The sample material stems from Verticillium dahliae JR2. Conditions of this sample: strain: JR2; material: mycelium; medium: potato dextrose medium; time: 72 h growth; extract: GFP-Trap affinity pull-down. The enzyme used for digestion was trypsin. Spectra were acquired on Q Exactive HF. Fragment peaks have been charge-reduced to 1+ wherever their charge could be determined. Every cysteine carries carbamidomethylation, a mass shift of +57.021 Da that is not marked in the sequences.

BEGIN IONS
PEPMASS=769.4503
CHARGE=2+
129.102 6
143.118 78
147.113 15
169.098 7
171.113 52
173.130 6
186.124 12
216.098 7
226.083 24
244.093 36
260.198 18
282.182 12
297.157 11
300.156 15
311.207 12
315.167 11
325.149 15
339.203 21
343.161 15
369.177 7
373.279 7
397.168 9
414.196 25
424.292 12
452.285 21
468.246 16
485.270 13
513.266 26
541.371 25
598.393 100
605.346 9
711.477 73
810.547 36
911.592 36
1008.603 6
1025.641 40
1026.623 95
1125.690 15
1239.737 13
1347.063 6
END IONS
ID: AVENVNTVIGPALIK (0.99)
Mods: none | Theoretical neutral mass: 1536.8875 Da | Backbone bonds with an ion: 12 of 14 | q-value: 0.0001 | Order taken from the database: A1-V2, P11-A12
Peaks accounted for:
* 147.113 = y(1)
* 260.198 = y(2)
* 373.279 = y(3)
* 541.371 = y(5)
* 598.393 = y(6)
* 711.477 = y(7)
* 810.547 = y(8)
* 911.592 = y(9)
* 1025.641 = y(10)
* 171.113 = b(2)
* 300.156 = b(3)
* 414.196 = b(4)
* 513.266 = b(5)
* 129.102 = y(1)-18
* 1008.603 = y(10)-17
* 397.168 = b(4)-17
* 143.118 = a(2)
* 485.270 = a(5)
* 169.098 = internal-PA
* 216.098 = internal-NT
* 226.083 = internal-EN-18
* 244.093 = internal-EN
* 282.182 = internal-PAL
* 297.157 = internal-VNT-18
* 315.167 = internal-VNT
* 325.149 = internal-VEN-18
* 339.203 = internal-IGPA
* 343.161 = internal-VEN